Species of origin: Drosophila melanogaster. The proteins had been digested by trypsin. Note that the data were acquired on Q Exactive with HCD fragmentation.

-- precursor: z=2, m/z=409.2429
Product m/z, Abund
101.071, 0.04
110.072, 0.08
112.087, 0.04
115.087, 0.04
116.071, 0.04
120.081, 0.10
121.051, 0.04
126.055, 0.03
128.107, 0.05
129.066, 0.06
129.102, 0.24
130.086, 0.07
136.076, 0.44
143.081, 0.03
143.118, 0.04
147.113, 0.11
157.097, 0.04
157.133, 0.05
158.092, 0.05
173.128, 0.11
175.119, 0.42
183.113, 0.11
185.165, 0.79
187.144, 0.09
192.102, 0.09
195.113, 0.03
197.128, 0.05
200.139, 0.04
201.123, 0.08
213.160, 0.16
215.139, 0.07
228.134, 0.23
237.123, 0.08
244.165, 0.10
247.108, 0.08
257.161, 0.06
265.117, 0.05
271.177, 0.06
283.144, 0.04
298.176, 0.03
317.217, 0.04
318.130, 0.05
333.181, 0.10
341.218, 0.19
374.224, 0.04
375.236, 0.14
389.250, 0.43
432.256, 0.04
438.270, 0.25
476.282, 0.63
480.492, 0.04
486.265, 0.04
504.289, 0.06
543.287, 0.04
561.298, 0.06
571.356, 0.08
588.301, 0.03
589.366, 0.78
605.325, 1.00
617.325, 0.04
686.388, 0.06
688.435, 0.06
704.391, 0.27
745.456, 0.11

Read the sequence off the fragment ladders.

Neutral mass 816.471 Da (precursor m/z 409.2429, 2+).

y series (read from the C-terminus; start 19.018, water plus a proton):
y1 175.119: +156.101 = R
y3 375.236: +200.117 = perhaps L/I + S, or T + V (order unknown)
y4 476.282: +101.046 = T
y5 605.325: +129.043 = E
y6 704.391: +99.066 = V
MH+ - last y ion: 113.09 = L/I

From these steps alone: LVET[200.117 Da]R. Mass does not tell L from I, so L stands for either.

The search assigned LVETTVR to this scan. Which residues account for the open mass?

TV weighs 200.116, for the gap of 200.117.
The whole peptide comes to 816.471 Da, against 816.471 measured.

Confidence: confident
Labelled peaks: 605.325 = y5; 185.165 = a2; 476.282 = y4; 175.119 = y1; 704.391 = y6; 213.160 = b2; 375.236 = y3; 183.113 = internal TV-H2O; 173.128 = internal TV-CO; 201.123 = internal TV; 257.161 = y2-NH3; 686.388 = y6-H2O; 158.092 = y1-NH3; 112.087 = R-NH3 immonium; 588.301 = y5-NH3